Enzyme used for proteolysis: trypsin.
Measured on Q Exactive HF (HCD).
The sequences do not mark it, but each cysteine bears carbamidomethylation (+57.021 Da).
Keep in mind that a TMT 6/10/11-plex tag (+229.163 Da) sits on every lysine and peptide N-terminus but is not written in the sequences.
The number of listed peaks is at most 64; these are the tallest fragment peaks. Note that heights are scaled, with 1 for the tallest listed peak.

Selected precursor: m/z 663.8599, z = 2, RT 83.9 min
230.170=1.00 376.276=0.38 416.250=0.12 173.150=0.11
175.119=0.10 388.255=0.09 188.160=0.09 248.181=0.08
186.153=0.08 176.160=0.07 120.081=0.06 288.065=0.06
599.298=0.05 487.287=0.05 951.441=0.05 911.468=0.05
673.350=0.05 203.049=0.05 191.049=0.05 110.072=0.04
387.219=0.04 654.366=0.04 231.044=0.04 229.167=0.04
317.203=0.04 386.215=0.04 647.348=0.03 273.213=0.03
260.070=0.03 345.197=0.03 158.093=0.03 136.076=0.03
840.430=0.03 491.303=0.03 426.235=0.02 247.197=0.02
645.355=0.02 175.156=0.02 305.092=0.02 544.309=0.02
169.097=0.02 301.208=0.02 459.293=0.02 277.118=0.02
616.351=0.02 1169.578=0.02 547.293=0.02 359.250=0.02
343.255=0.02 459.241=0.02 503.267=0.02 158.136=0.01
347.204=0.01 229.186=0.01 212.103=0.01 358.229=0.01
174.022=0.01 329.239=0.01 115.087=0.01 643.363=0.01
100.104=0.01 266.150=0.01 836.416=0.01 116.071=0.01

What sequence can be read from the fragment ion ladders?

The precursor ion (m/z 663.8599, charge 2+) has a neutral mass of 1325.705 Da.

In the y series, reading runs from the C-terminus and begins at water plus a proton (19.018):
y1 376.276: +357.258 = K(+229.16)
y2 491.303: +115.027 = D
y3 654.366: +163.063 = Y
y 840.430: +186.064 = a gap that could be W, or A + D, or E + G
y 911.468: +71.038 = A
Step from the last y ion to MH+: 415.24 = W with the terminal +229.16

b ions, from the N-terminus, starting at a proton (1.007):
b1 416.250: +415.243 = W with the terminal +229.16
b2 487.287: +71.037 = A
b3 544.309: +57.022 = G
b4 673.350: +129.041 = E
b5 836.416: +163.066 = Y
b6 951.441: +115.025 = D
End of the b ladder to MH+ - H2O: 357.26 = K(+229.16)

Peptide: WAGEYDK | calculated mass: 1325.702 Da.

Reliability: 0.99
Peaks accounted for:
mz,ion
136.076,Imm-Y
230.170,tag ion
359.250,y1-NH3
376.276,y1
388.255,a1
416.250,b1
459.293,a2
487.287,b2
491.303,y2
544.309,b3
645.355,a4
654.366,y3
673.350,b4
836.416,b5
840.430,y5
911.468,y6
951.441,b6